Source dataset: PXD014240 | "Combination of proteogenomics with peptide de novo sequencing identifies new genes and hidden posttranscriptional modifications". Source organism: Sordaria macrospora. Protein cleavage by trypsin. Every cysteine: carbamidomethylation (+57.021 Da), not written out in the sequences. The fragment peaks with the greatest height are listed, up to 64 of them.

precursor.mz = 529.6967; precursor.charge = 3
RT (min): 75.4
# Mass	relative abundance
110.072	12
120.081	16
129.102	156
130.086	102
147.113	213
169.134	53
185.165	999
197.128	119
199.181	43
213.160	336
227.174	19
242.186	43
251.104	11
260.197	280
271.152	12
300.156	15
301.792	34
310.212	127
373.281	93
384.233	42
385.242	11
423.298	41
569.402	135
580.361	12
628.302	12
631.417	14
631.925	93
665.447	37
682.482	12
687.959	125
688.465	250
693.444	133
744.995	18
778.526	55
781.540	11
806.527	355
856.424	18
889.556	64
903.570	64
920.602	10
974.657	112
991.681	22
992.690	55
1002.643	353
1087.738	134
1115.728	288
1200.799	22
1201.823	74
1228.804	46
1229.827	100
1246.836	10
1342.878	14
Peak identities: y1 +K (147.113), y2 +L (260.197), y3 +I (373.281), y5 +PV (569.402), y6 +I (682.482), y7 +V (781.540), y9 +PL (991.681), y12^2+ +GGR (631.417), y13^2+ +I (687.959), b2 +VI (213.160), b7 (693.444), b8 +L (806.527), b11 +VIP (1115.728), y1-H2O (129.102), y1-NH3 (130.086), y2-H2O (242.186), y6-NH3 (665.447), y9-NH3 (974.657), a2 (185.165), a8 (778.526), a11 (1087.738), int. PV-CO (169.134), int. PV (197.128), int. II-CO (199.181), int. II (227.174), int. GGR (271.152), int. PLV (310.212), int. IGGR (384.233), int. PLVI (423.298)
Ranked matches:
* VIIGGRPLVIPVILK (confidence 0.99)
Elemental formula: C77H139N19O16
Calculated mass: 1586.0647 Da
Cleavages seen: 11 of 14
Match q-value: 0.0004
Protein: Uncharacterized protein (SMACR_03336, A0A8S8ZG01)
Residues: 1114-1128
Protein's organism: Sordaria macrospora
Precursor neutral mass: 1586.068 Da